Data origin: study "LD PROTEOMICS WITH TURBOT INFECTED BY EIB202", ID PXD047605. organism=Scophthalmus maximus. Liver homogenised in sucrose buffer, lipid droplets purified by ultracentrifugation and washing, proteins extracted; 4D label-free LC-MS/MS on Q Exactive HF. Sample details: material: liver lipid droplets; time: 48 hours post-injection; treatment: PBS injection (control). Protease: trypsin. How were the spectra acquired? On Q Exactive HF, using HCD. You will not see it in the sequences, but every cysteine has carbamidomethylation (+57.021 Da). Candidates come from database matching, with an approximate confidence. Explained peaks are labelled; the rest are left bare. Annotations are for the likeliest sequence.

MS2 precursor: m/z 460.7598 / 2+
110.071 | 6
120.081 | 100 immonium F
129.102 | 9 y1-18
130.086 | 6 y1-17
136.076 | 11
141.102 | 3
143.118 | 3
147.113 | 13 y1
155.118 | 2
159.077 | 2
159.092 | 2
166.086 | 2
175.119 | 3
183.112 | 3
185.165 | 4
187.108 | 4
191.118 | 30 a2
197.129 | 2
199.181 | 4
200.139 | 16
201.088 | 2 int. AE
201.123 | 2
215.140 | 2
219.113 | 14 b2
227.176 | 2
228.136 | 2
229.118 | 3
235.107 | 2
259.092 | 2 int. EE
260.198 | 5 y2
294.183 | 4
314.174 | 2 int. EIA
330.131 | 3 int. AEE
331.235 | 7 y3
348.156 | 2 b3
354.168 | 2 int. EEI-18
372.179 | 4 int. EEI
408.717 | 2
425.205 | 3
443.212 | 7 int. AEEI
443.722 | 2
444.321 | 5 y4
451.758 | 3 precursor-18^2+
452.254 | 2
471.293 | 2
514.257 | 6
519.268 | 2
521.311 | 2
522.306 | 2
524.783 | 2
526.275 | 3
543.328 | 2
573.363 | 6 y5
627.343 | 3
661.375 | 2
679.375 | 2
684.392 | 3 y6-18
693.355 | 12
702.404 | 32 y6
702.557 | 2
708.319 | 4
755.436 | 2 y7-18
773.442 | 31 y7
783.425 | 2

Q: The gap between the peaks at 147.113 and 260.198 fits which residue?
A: Observed 113.085, residue mass 113.084, matched to leucine or isoleucine (L/I).

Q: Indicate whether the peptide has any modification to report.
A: Negative.

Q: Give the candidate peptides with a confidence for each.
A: FAEEIALK
Estimated probability: 99%

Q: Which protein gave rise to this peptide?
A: Carboxylic ester hydrolase (F2P81_015730, A0A6A4SF51), residues 277 to 284; the same sequence is also encoded elsewhere (other genes: 2).